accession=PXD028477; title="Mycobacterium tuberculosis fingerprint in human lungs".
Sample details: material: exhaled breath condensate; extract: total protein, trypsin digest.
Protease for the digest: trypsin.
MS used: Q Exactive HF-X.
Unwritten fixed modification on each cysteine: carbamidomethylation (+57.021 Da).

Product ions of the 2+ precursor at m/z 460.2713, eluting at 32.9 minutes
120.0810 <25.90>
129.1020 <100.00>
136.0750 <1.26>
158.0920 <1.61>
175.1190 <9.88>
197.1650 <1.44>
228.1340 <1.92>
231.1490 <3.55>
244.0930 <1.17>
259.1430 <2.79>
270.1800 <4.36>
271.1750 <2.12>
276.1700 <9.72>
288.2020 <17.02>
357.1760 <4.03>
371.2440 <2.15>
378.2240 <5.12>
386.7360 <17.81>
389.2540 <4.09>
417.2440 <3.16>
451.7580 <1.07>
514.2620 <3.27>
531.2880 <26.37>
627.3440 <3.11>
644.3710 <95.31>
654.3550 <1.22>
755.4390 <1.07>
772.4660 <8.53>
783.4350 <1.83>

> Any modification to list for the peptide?
Nope.

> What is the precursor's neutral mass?
Subtract 1.00728 from the m/z and multiply the result by 2: 918.528 Da.

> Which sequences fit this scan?
FKLNELR [0.99]

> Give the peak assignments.
mz,ion
175.1190,y1
288.2020,y2
417.2440,y3
531.2880,y4
644.3710,y5
772.4660,y6
386.7360,y6 2+
276.1700,b2
389.2540,b3
158.0920,y1-NH3
271.1750,y2-NH3
514.2620,y4-NH3
627.3440,y5-NH3
755.4390,y6-NH3
378.2240,y6-NH3 2+
259.1430,b2-NH3
371.2440,b3-H2O
451.7580,prec-NH3 2+
228.1340,internal-LN
244.0930,internal-NE
357.1760,internal-LNE
120.0810,imm. F

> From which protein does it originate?
Serotransferrin (TF, Q29443, Bos taurus), residues 125 to 131.